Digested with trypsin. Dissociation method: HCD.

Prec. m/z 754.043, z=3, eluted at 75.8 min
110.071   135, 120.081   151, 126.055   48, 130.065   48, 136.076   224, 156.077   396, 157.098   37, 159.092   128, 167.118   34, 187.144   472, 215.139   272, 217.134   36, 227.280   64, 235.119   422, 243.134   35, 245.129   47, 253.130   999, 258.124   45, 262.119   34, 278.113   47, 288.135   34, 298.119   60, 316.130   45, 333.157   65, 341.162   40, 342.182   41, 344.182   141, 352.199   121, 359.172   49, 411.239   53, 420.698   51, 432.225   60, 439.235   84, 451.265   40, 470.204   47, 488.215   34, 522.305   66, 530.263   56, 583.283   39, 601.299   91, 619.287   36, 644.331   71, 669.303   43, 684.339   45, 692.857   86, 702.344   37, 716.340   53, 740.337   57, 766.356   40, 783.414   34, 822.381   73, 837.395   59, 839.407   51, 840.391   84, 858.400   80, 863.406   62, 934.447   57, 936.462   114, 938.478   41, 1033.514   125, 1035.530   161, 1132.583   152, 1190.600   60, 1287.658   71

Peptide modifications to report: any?
None.

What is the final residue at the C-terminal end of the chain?
Histidine (H).

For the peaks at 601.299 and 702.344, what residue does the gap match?
Gap 101.045: threonine (T), residue mass 101.048.

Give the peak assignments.
110.07,imm(H)
120.08,imm(F)
136.08,imm(Y)
156.08,y1
159.09,imm(W)
187.14,a2
215.14,b2
217.13,internal PF-CO
235.12,y2-H2O
243.13,internal LE
245.13,internal PF
253.13,y2
258.12,internal WA
262.12,internal NF
278.11,internal YN
288.14,internal EW-CO
298.12,internal EW-H2O
316.13,internal EW
333.16,internal NFA
341.16,internal WAT-H2O
342.18,internal PPF
344.18,b3
352.20,y3
359.17,internal WAT
432.23,internal NFAV
439.24,internal PPPF
451.27,y4
488.22,internal EWAT
522.31,y5
530.26,b4
583.28,b5-H2O
601.30,b5
619.29,internal PPFYN
644.33,y11²⁺
669.30,internal PFYNF
684.34,b6-H2O
692.86,y12²⁺
702.34,b6
716.34,internal PPPFYN
740.34,internal PFYNFA
766.36,internal PPFYNF
783.41,y7
858.40,b8-H2O
1190.60,y10
1287.66,y11

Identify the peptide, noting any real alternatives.
TLEWATSSPPPFYNFAVVPH (secure)